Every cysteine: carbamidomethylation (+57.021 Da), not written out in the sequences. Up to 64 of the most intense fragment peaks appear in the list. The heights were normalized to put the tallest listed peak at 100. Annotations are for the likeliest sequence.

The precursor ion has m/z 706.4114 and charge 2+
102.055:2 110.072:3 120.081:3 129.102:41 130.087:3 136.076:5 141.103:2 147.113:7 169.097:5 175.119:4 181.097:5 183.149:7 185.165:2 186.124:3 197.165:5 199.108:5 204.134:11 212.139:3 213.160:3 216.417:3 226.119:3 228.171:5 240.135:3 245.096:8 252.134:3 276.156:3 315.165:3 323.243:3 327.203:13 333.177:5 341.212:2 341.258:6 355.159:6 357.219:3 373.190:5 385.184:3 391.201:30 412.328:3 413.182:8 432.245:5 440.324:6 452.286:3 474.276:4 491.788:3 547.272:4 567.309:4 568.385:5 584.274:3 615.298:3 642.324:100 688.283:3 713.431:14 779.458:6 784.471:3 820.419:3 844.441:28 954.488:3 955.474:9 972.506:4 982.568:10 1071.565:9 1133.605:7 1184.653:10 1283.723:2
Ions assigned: 147.113: y1, 204.134: y2, 333.177: y3, 432.245: y4, 547.272: y5, 844.441: y8, 972.506: y9, 1071.565: y10, 1184.653: y11, 1283.723: y12, 228.171: b2, 341.258: b3, 440.324: b4, 568.385: b5, 129.102: y1-18, 130.087: y1-17, 186.124: y2-18, 315.165: y3-18, 954.488: y9-18, 955.474: y9-17, 323.243: b3-18, 412.328: a4
ID: KVIVQPTVDVQ[Deamidated]GK
Chance of being right: 99%
Other candidates: none
Modifications: deamidation on Q11 | Chemical formula: C63H110N16O20 | Calculated mass: 1410.8082 Da | Precursor mass error: +0.0 ppm | Explained intensity: 36% | Cleavages seen: 10 of 12 | Protein's organism: Ectocarpus siliculosus | Precursor neutral mass: 1410.808 Da

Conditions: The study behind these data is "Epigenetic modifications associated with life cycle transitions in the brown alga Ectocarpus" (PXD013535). The sample originates from Ectocarpus siliculosus. Conditions of this sample: strain: Ec32; material: histones from isolated nuclei; extract: acid-extracted histones, SDS-PAGE gel band, protease digest. Digestion enzyme: trypsin. Data were collected with HCD fragmentation on Q Exactive HF-X.